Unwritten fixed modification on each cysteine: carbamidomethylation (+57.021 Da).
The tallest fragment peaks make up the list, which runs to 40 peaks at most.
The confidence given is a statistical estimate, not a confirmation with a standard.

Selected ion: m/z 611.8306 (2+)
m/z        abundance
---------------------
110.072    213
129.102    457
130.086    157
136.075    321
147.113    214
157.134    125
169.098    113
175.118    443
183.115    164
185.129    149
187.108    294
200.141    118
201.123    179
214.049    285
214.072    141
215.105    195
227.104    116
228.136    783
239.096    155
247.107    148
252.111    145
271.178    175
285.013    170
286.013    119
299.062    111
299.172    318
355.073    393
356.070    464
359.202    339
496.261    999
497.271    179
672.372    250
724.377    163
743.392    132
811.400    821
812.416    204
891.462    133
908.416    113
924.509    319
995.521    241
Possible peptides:
#1 AGVALSIDHPSR - 0.99
PTMs: none | Molecular formula: C52H87N17O17 | Monoisotopic mass: 1221.6466 Da | Mass error: +0.1 ppm | Intensity explained: 46% | Backbone bonds with an ion: 7 of 11 | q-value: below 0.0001 | Precursor neutral mass: 1221.647 Da
Annotated peaks: {"496.261": "y4", "811.400": "y7", "228.136": "b3", "175.118": "y1", "359.202": "y3", "299.172": "b4", "995.521": "y9", "110.072": "immonium H", "201.123": "LS internal", "724.377": "y6", "185.129": "AL internal", "157.134": "AL-CO internal", "200.141": "a3"}

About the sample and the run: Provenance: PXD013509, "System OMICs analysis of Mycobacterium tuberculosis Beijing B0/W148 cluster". Source organism: Mycobacterium tuberculosis. The sample: material: cells; medium: Middlebrook 7H9 with OADC; extract: whole-cell lysate, in-gel trypsin digest. Enzyme used for proteolysis: trypsin. The instrument in this experiment was Q Exactive.